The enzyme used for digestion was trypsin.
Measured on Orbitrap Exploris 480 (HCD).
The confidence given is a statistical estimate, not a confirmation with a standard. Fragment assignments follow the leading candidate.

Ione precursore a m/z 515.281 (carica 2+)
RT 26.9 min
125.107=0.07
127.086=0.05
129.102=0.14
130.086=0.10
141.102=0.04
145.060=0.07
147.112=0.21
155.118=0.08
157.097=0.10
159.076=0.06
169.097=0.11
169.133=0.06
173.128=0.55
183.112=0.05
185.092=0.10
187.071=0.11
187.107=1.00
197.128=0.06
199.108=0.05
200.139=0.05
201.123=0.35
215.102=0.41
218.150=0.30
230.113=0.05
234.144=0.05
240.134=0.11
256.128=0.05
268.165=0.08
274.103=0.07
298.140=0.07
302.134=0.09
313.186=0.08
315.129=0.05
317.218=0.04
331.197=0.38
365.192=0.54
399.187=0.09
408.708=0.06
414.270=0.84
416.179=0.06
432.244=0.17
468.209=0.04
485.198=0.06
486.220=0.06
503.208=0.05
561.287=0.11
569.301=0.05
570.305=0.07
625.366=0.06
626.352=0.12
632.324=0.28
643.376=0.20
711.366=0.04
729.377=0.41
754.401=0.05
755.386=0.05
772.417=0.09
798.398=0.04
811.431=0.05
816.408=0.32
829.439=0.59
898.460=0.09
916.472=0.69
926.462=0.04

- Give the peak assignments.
  - y1+ +K, 147.112
- y2+ +A, 218.150
- y3+ +V, 317.218
- y4+ +P, 414.270
- y6+ +QT, 643.376
- y7+ +E, 772.417
- y8+ +G, 829.439
- y9+ +S, 916.472
- b2+ +LS, 201.123
- y1-H2O+, 129.102
- y1-NH3+, 130.086
- y2-H2O+, 200.139
- y6-H2O+, 625.366
- y6-NH3+, 626.352
- y6-H2O++, 313.186
- y7-H2O+, 754.401
- y7-NH3+, 755.386
- y8-H2O+, 811.431
- y9-H2O+, 898.460
- b2-H2O+, 183.112
- b3-H2O+, 240.134
- a2+, 173.128
- internal SG, 145.060
- internal GE-CO, 159.076
- internal PV-CO, 169.133
- internal GE, 187.071
- internal PV, 197.128
- internal TP, 199.108
- internal QT, 230.113
- internal PVA, 268.165
- internal SGE, 274.103
- internal GEQ, 315.129
- internal GEQT, 416.179

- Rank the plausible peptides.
  LSGEQTPVAK
Probability correct: 0.99
Looks chimeric with: DVSPAETPSK, 2+, precursor 515.75. Ions: b2+ 215.102, y2+ 234.144, b3+ 302.134, y3+ 331.197, b4+ 399.187, y4+ 432.244, y5+ 561.287, y6+ 632.324, y7+ 729.377, y8+ 816.408